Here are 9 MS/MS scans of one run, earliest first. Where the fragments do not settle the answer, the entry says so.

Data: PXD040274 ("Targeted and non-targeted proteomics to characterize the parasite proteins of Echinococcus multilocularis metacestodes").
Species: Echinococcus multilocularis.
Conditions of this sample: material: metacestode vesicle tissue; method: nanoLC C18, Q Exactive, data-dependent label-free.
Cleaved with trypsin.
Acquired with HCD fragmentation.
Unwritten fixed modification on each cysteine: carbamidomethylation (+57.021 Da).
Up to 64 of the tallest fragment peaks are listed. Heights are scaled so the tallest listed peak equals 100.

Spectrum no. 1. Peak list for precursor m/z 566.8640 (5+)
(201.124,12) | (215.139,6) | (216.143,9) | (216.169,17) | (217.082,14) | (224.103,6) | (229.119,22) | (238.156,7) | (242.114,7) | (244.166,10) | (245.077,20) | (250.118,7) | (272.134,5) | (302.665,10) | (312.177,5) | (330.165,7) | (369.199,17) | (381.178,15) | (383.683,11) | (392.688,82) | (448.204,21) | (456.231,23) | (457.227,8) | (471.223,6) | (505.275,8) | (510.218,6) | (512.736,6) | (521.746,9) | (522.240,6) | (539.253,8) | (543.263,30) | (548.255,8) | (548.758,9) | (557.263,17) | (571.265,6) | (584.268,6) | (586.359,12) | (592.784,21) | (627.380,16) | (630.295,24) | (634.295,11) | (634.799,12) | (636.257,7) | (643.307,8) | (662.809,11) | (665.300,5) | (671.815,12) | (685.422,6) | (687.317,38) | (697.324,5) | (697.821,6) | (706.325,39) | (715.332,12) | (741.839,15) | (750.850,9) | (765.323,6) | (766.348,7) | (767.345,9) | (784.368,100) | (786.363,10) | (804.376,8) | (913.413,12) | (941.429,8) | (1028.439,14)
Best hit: unidentified
Precursor neutral mass: 2829.284 Da

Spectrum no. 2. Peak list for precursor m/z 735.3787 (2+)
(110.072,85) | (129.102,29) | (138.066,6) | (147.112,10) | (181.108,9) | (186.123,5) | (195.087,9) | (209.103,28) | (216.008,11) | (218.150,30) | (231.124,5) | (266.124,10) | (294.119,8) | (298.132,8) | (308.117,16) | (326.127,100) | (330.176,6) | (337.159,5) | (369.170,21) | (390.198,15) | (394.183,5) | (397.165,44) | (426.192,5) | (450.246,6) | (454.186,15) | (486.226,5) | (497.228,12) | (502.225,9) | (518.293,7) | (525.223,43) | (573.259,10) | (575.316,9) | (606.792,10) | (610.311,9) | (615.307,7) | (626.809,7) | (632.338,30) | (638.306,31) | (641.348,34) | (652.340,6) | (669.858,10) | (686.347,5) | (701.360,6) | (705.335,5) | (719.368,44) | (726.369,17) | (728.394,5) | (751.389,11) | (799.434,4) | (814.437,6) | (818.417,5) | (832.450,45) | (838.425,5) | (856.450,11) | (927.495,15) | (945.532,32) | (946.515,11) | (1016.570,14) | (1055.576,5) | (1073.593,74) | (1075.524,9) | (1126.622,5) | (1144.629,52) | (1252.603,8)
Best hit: unassigned
Precursor neutral mass: 1468.743 Da

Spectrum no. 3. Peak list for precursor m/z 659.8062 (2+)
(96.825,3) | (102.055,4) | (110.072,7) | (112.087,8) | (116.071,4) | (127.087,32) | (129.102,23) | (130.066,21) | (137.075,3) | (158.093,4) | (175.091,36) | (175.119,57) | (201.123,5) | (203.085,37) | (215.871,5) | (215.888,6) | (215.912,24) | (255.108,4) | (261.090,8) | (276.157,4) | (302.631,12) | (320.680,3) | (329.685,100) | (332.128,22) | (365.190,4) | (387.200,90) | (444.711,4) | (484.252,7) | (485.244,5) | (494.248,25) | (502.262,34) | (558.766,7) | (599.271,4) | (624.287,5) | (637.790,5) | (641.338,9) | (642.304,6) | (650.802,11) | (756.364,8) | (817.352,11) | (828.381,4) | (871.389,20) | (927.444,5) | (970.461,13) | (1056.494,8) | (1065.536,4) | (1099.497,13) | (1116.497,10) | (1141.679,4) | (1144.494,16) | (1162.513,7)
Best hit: AMEVDDRPTER (very strong)
Elemental formula: C52H87N17O21S; Precursor neutral mass: 1317.598 Da
Labelled peaks: imm(E) (102.055), imm(R-NH3) (112.087), y1-NH3 (158.093), a2 (175.091), y1 (175.119), b2 (203.085), internal ME (261.090), y5-H2O^2 (320.680), y5^2 (329.685), b3 (332.128), y6^2 (387.200), y7^2 (444.711), y4-H2O (484.252), y8^2 (494.248), y4 (502.262), y9^2 (558.766), y10^2 (624.287), y5-NH3 (641.338), p-H2O^2 (650.802), y6-NH3 (756.364), b7 (817.352), y7-NH3 (871.389), y8-NH3 (970.461), y9-NH3 (1099.497), a10 (1116.497), b10 (1144.494)

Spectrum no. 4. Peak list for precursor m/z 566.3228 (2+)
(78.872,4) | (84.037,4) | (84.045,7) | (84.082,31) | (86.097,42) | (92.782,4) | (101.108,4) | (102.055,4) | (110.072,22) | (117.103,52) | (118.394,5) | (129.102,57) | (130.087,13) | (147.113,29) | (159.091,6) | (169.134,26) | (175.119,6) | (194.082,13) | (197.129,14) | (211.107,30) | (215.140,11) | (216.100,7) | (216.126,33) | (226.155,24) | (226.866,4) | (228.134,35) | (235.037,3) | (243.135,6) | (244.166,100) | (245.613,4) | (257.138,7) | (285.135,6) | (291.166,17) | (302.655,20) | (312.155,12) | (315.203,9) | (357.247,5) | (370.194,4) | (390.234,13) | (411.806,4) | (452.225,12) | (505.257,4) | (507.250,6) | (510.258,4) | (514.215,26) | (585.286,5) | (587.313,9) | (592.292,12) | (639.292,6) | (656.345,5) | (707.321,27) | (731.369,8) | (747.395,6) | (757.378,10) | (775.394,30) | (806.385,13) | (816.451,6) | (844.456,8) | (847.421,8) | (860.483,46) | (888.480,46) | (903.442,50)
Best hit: RITSESTLPK (moderate)
Precursor neutral mass: 1130.631 Da
Labelled peaks: imm(E-H2O) (84.045), imm(K-NH3) (84.082), imm(L/I) (86.097), imm(K) (101.108), imm(E) (102.055), y1-H2O (129.102), y1-NH3 (130.087), y1 (147.113), y2-H2O (226.155), y2 (244.166), y3 (357.247), b5 (587.313), a7 (747.395), b7-H2O (757.378), b7 (775.394), a8 (860.483), b8 (888.480)
Likely interfering peptide: VQPVDSDVSGK, charge 2, m/z 565.79; its peaks: b2 (228.134), y3 (291.166), y4 (390.234), y6 (592.292), y7 (707.321), y8 (806.385), y9 (903.442)

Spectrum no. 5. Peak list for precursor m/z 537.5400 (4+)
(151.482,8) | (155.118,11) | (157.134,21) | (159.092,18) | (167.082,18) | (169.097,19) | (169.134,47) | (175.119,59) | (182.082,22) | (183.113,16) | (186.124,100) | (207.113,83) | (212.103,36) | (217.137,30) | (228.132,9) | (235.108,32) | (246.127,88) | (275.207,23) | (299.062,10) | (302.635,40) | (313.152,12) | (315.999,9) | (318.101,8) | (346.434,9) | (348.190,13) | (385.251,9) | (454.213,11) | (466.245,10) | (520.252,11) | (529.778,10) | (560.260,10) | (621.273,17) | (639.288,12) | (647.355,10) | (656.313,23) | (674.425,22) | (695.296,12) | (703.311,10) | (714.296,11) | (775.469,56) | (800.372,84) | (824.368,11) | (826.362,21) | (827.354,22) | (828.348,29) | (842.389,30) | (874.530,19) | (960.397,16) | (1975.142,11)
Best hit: YAINTHLHADHVTGTGALKK (strong)
Elemental formula: C95H151N29O28; Precursor neutral mass: 2146.131 Da
Labelled peaks: a2 (207.113), b2 (235.108), y2 (275.207), b3 (348.190), b10-NH3^2 (560.260), y7 (674.425), y8 (775.469), y9 (874.530)

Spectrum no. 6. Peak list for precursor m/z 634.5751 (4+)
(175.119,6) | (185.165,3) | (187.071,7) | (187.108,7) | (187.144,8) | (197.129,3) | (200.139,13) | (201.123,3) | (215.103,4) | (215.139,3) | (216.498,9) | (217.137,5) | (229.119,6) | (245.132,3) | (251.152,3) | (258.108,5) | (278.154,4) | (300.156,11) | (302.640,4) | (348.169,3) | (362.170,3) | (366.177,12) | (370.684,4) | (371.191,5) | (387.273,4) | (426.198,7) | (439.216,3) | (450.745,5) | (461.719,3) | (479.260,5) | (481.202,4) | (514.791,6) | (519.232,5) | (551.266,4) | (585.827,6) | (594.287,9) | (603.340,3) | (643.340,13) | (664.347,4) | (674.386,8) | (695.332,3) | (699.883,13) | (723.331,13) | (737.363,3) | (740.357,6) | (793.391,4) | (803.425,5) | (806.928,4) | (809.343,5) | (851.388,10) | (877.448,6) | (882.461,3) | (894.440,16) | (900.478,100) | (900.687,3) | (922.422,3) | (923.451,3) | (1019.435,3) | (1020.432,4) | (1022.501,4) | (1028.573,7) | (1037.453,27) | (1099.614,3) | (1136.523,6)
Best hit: none found
Precursor neutral mass: 2534.271 Da

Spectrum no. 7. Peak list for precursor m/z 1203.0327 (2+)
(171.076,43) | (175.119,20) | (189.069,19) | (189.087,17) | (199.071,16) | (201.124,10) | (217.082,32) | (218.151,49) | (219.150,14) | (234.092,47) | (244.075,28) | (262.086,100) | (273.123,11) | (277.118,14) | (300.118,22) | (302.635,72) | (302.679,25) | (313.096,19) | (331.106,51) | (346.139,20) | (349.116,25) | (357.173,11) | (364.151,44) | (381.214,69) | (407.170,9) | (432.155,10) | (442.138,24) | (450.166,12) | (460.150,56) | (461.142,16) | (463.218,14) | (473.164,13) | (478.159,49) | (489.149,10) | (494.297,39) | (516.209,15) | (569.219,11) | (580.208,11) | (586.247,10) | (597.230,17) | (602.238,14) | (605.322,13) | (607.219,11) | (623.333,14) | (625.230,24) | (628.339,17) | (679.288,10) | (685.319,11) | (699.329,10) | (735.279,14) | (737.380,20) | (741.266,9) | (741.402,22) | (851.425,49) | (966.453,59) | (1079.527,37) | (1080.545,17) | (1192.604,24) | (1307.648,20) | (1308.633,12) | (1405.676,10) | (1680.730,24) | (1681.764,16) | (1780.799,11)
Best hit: unassigned
Precursor neutral mass: 2404.051 Da

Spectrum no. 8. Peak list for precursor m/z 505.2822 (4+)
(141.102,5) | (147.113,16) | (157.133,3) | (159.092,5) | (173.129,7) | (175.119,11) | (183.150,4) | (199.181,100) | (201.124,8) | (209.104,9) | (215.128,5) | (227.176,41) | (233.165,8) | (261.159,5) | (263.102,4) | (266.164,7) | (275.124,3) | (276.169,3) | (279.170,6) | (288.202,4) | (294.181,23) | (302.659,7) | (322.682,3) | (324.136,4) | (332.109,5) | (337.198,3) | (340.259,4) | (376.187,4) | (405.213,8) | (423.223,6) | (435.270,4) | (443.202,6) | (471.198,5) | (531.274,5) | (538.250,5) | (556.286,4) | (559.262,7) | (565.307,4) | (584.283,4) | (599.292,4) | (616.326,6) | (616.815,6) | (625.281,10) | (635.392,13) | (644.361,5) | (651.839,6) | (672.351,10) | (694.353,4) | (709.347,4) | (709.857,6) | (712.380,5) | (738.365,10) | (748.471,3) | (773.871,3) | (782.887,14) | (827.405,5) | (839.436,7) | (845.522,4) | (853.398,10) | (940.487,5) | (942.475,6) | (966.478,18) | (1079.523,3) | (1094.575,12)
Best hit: no peptide assigned
Precursor neutral mass: 2017.100 Da

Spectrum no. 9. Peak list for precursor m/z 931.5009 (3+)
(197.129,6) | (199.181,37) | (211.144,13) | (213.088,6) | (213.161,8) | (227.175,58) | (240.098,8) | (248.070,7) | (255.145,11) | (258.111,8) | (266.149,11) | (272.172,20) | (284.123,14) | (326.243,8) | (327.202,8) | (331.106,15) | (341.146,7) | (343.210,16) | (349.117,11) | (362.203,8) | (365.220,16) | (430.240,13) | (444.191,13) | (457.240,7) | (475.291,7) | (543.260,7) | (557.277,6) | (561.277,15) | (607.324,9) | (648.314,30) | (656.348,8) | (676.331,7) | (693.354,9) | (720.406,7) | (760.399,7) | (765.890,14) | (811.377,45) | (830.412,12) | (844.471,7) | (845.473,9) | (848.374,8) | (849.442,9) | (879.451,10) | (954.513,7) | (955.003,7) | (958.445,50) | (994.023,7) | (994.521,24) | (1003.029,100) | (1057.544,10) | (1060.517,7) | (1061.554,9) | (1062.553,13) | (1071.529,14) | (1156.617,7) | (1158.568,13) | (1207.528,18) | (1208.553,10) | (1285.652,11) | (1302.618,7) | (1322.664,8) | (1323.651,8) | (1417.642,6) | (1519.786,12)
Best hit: unidentified
Precursor neutral mass: 2791.481 Da